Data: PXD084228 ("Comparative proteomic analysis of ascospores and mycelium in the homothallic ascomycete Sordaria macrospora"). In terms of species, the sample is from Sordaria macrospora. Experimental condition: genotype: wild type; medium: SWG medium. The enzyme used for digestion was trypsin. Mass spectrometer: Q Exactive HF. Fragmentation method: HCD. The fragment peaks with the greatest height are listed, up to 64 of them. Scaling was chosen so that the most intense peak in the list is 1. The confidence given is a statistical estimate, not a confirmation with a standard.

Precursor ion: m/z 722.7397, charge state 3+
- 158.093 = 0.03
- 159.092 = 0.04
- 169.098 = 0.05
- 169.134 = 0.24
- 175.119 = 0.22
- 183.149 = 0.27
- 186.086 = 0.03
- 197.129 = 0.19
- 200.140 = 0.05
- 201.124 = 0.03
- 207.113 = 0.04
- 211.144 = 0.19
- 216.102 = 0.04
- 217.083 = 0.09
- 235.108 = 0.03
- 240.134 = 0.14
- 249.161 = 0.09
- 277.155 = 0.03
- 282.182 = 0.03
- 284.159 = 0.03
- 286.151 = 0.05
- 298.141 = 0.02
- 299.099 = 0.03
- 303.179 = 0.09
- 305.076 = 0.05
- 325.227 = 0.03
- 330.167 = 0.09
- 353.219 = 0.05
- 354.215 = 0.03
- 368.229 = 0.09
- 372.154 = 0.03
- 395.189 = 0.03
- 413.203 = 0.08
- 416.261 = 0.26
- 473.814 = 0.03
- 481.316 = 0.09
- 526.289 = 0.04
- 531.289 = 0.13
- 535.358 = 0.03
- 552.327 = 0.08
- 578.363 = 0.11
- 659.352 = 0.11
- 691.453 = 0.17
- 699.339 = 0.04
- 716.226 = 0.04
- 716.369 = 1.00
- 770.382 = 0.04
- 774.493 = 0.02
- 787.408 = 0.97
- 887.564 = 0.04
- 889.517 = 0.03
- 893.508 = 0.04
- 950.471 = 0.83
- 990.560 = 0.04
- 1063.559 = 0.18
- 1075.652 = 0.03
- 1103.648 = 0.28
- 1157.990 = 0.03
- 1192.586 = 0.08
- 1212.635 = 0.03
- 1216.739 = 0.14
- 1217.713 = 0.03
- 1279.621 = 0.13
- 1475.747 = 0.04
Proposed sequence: LPAAKPIPVSELYAGQDIQR
Posterior probability: 0.99
Mods: none
Molecular formula: C98H160N26O29
Monoisotopic mass: 2165.1845 Da
Precursor error: +5.9 ppm
Intensity explained: 92%
Bond coverage: 17 of 19
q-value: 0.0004
Protein match: BRO domain-containing protein 1 (SMACR_01835, A0A8S9A5V3)
Species: Sordaria macrospora
Precursor neutral mass: 2165.197 Da
Ion assignments:
- 158.093 = 0.03 y_1-NH3+
- 159.092 = 0.04 none
- 169.098 = 0.05 int. PA
- 169.134 = 0.24 int. PV-CO
- 175.119 = 0.22 y_1+
- 183.149 = 0.27 a_2+
- 186.086 = 0.03 int. GQ
- 197.129 = 0.19 int. PV
- 200.140 = 0.05 int. AK
- 201.124 = 0.03 none
- 207.113 = 0.04 int. YA-CO
- 211.144 = 0.19 b_2+
- 216.102 = 0.04 none
- 217.083 = 0.09 int. SE
- 235.108 = 0.03 int. YA
- 240.134 = 0.14 int. PAA
- 249.161 = 0.09 int. LY-CO
- 277.155 = 0.03 int. LY
- 282.182 = 0.03 b_3+
- 284.159 = 0.03 int. PVS
- 286.151 = 0.05 y_2-NH3+
- 298.141 = 0.02 none
- 299.099 = 0.03 none
- 303.179 = 0.09 y_2+
- 305.076 = 0.05 none
- 325.227 = 0.03 a_4+
- 330.167 = 0.09 int. SEL
- 353.219 = 0.05 b_4+
- 354.215 = 0.03 none
- 368.229 = 0.09 int. PAAK
- 372.154 = 0.03 int. AGQD
- 395.189 = 0.03 none
- 413.203 = 0.08 int. PVSE
- 416.261 = 0.26 y_3+
- 473.814 = 0.03 none
- 481.316 = 0.09 b_5+
- 526.289 = 0.04 int. PVSEL
- 531.289 = 0.13 y_4+
- 535.358 = 0.03 none
- 552.327 = 0.08 b_11++
- 578.363 = 0.11 b_6+
- 659.352 = 0.11 y_5+
- 691.453 = 0.17 b_7+
- 699.339 = 0.04 y_6-NH3+
- 716.226 = 0.04 none
- 716.369 = 1.00 y_6+
- 770.382 = 0.04 y_7-NH3+
- 774.493 = 0.02 none
- 787.408 = 0.97 y_7+
- 887.564 = 0.04 b_9+
- 889.517 = 0.03 none
- 893.508 = 0.04 none
- 950.471 = 0.83 y_8+
- 990.560 = 0.04 none
- 1063.559 = 0.18 y_9+
- 1075.652 = 0.03 a_11+
- 1103.648 = 0.28 b_11+
- 1157.990 = 0.03 none
- 1192.586 = 0.08 y_10+
- 1212.635 = 0.03 none
- 1216.739 = 0.14 b_12+
- 1217.713 = 0.03 none
- 1279.621 = 0.13 y_11+
- 1475.747 = 0.04 y_13+